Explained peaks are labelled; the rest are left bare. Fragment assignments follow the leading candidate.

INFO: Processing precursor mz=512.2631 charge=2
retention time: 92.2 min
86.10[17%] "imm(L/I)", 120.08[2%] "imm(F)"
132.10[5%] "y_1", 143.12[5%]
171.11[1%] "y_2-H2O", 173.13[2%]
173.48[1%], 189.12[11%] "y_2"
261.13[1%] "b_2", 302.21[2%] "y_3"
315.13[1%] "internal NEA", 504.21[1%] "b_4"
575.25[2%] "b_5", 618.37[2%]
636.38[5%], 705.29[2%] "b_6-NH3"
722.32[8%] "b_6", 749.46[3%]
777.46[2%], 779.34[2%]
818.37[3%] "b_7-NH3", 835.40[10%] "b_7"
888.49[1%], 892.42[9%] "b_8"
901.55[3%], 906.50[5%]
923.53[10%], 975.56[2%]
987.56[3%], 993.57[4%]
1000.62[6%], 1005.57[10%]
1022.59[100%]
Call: M[Oxidation]LNEAFIGL
Estimated confidence: confident
Calculated monoisotopic mass: 1022.5107 Da
Error: +1.0 ppm
Bond coverage: 6 of 8
Source protein: WD repeat-containing and planar cell polarity effector protein fritz homolog (WDPCP, O95876)
Residues: 649-657
Precursor neutral mass: 1022.512 Da
Residues the ladder does not order: M1-L2, N3-E4

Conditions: The sample under study is from Homo sapiens. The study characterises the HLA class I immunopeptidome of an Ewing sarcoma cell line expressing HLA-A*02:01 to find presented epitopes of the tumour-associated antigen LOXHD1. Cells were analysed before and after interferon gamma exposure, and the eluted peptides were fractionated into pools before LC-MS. Sample details: run type: fraction series; strain: SK-N-MC expressing HLA-A*02:01; material: cells; health: Ewing sarcoma; treatment: untreated; extract: HLA class I peptides (bb7.2 immunoprecipitation); fraction: 4. Protease: none. The instrument in this experiment was Orbitrap Fusion.